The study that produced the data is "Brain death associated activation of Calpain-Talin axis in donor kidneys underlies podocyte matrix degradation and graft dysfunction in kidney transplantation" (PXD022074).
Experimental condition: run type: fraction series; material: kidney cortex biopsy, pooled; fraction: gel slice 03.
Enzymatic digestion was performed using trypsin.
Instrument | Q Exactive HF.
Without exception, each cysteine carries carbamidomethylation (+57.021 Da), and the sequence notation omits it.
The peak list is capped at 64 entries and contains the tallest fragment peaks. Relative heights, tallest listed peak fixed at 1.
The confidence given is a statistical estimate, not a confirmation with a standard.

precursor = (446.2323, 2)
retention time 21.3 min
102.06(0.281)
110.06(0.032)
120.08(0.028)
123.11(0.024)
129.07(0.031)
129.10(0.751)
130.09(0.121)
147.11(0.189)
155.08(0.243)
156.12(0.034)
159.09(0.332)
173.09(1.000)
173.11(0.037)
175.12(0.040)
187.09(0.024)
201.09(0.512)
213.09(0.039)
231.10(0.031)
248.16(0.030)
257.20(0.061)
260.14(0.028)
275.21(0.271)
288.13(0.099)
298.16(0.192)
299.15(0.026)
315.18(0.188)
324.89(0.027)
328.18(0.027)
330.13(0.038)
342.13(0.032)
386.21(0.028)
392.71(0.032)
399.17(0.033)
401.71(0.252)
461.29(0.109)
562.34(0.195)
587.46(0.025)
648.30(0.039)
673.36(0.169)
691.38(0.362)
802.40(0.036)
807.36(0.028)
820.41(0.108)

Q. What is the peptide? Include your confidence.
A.
- AEETWKK [high, 99%]

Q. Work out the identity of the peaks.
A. y1 = 147.11 | y2 = 275.21 | y3 = 461.29 | y4 = 562.34 | y5 = 691.38 | y6 = 820.41 | b2 = 201.09 | b3 = 330.13 | y1-H2O = 129.10 | y1-NH3 = 130.09 | y2-H2O = 257.20 | y5-H2O = 673.36 | y6-H2O = 802.40 | y6-H2O^2 = 401.71 | a2 = 173.09 | int ET-H2O = 213.09 | int ET = 231.10 | int TW-CO = 260.14 | int TW = 288.13 | int WK = 315.18 | imm(E) = 102.06 | imm(W) = 159.09

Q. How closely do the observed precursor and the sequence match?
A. Taking 446.2322 as the calculated m/z, the error equals +0.3 ppm.